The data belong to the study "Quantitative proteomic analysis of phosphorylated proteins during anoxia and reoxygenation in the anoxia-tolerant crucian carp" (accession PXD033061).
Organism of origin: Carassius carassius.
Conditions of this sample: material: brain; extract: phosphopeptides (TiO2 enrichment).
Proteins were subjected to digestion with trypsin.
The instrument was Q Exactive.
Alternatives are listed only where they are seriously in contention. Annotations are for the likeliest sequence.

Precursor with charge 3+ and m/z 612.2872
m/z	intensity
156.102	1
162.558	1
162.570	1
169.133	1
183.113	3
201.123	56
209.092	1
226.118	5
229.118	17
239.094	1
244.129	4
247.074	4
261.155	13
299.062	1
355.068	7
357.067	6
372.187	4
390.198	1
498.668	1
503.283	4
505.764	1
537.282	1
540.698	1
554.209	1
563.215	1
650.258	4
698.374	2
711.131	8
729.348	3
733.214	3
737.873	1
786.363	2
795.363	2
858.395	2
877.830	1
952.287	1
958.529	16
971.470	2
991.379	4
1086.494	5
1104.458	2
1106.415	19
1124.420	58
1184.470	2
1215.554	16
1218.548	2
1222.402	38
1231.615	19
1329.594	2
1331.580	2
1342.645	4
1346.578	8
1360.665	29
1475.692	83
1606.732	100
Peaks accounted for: y2 261.155 | y3 390.198 | y4 503.283 | y8 958.529 | y9²⁺ 537.282 | y11 1231.615 | y12 1360.665 | y13 1475.692 | y14 1606.732 | b2 229.118 | b10 1104.458 | y2-NH3 244.129 | y3-H2O 372.187 | y12-H2O 1342.645 | y13-H2O²⁺ 729.348 | y14-NH3²⁺ 795.363 | a2 201.123 | MD internal 247.074
Proposed peptide: DLMDEGTDARDILENK
Conf.: firm
Modified residues: none | Formula: C74H123N21O31S | Explained intensity: 62% | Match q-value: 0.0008 | Measured neutral mass: 1833.840 Da | Specificity: one end was not made by the enzyme | Residues the ladder does not order: D1-L2, G6-T7, A9-R10, D11-I12, N15-K16